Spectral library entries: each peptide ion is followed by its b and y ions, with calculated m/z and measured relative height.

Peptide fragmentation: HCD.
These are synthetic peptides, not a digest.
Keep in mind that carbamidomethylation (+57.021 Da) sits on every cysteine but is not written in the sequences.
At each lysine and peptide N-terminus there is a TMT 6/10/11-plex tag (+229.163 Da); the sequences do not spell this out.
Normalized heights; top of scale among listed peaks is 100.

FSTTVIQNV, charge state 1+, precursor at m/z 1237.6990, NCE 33
232.129; 1 y2 | 360.188; 2 y3 | 377.239; 19 b1 | 464.271; 16 b2 | 565.318; 22 b3 |
666.366; 77 b4 | 765.434; 100 b5 | 878.518; 64 b6 | 1006.577; 29 b7 | 1120.620; 13 b8

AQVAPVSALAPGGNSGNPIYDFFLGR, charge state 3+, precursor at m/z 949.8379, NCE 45
175.119; 13 y1 | 232.140; 7 y2 | 301.207; 14 b1 | 345.224; 5 y3 | 429.266; 50 b2 |
492.293; 5 y4 | 528.334; 55 b3 | 599.371; 100 b4 | 639.361; 26 y5 | 696.424; 3 b5 |
754.388; 4 y6 | 795.493; 8 b6 | 882.525; 11 b7 | 917.452; 5 y7 | 953.562; 8 b8 |
1066.646; 2 b9 | 1127.588; 10 y9 | 1241.631; 1 y10 | 1298.653; 1 y11 | 1385.685; 1 y12 |
1710.823; 1 y16

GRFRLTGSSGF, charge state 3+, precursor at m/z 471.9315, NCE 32
166.086; 100 y1 | 222.150; 4 b2++ | 223.108; 42 y2 | 373.735; 4 b4++ | 509.311; 8 b7++ |
552.827; 17 b8++ | 596.343; 33 b9++ | 624.854; 96 b10++

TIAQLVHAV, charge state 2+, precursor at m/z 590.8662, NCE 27
189.123; 1 y2 | 326.182; 47 y3 | 331.218; 2 b1 | 425.251; 5 y4 | 444.302; 1 b2 |
496.808; 100 b7++ | 515.339; 2 b3 | 532.327; 77 b8++ | 538.335; 1 y5 | 643.398; 11 b4 |
756.482; 21 b5 | 855.550; 54 b6

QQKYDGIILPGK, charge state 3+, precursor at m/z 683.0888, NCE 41
265.679; 8 y3++ | 358.229; 12 b1 | 376.276; 52 y1 | 422.276; 5 b3++ | 433.297; 18 y2 |
486.287; 6 b2 | 503.808; 4 b4++ | 530.350; 100 y3 | 561.321; 57 b5++ | 589.832; 49 b6++ |
643.434; 21 y4 | 646.374; 34 b7++ | 702.916; 14 b8++ | 756.518; 5 y5 | 759.458; 3 b9++ |
926.624; 4 y7 | 1121.635; 2 b5 | 1178.657; 3 b6 | 1291.741; 4 b7 | 1404.825; 1 b8

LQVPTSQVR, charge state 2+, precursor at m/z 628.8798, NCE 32
175.119; 62 y1 | 274.187; 4 y2 | 343.254; 57 b1 | 402.246; 3 y3 | 471.313; 68 b2 |
489.278; 3 y4 | 570.381; 100 b3 | 590.326; 4 y5 | 687.378; 94 y6 | 768.482; 22 b5 |
786.447; 34 y7 | 855.514; 12 b6 | 914.505; 75 y8 | 983.572; 36 b7 | 1082.641; 26 b8

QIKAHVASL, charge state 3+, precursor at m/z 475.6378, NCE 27
110.071; 9 Imm-H | 132.102; 6 y1 | 219.134; 12 y2 | 290.171; 4 y3 | 389.239; 2 y4 |
414.789; 5 b3++ | 450.308; 26 b4++ | 518.837; 100 b5++ | 526.298; 2 y5 | 568.371; 24 b6++ |
603.890; 18 b7++ | 647.406; 7 b8++

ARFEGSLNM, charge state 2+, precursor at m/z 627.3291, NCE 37
150.058; 21 y1 | 264.101; 27 y2 | 367.213; 30 b4++ | 439.240; 64 b6++ | 457.308; 9 b2 |
495.782; 46 b7++ | 552.804; 100 b8++ | 733.419; 13 b4 | 790.441; 13 b5 | 877.473; 46 b6 |
990.557; 28 b7 | 1104.600; 22 b8